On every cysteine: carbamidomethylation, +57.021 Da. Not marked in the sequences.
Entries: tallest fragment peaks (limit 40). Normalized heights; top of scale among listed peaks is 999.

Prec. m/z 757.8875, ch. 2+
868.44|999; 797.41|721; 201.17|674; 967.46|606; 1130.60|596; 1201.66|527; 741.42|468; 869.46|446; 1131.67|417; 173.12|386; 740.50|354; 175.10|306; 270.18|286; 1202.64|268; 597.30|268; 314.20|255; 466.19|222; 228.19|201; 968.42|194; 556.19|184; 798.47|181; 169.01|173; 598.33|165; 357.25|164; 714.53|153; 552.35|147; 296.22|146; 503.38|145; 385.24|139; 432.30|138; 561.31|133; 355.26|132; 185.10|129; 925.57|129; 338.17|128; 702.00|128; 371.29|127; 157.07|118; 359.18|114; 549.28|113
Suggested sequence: SLIAYVAAEMGAYR (confidence 0.99)
PTMs: none
Molecular formula: C68H107N17O20S
Calculated mass: 1513.7599 Da
Precursor error: +0.4 ppm
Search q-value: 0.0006
Species: Chlamydomonas reinhardtii
Neutral mass: 1513.760 Da
Order not fixed by the main ion series: A8-E9, G11-A12
Peaks accounted for: {"y1-H2O": 157.07, "a2": 173.12, "y1": 175.10, "b2": 201.17, "b3-H2O": 296.22, "b3": 314.20, "y2": 338.17, "a4": 357.25, "b4": 385.24, "y4": 466.19, "y5": 597.30, "y13²⁺": 714.53, "y7": 797.41, "y7 M+1": 798.47, "y8": 868.44, "y8 M+1": 869.46, "y9": 967.46, "y9 M+1": 968.42, "y10": 1130.60, "y10 M+1": 1131.67, "y11": 1201.66, "y11 M+1": 1202.64}

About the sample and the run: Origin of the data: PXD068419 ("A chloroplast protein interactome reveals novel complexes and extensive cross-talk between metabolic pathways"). The sample was sourced from Chlamydomonas reinhardtii. Sample conditions: material: cells; genotype: expressing Venus-3xFLAG-tagged chloroplast protein; treatment: anti-FLAG affinity purification; medium: TP medium, air bubbling, 150 umol photons m-2 s-1 light; extract: FLAG pull-down eluate, in-gel tryptic digest. The proteins had been digested by trypsin. Mass spectrometer used: Orbitrap Fusion Lumos. MS2 resolution: low (0.5 m/z tolerance).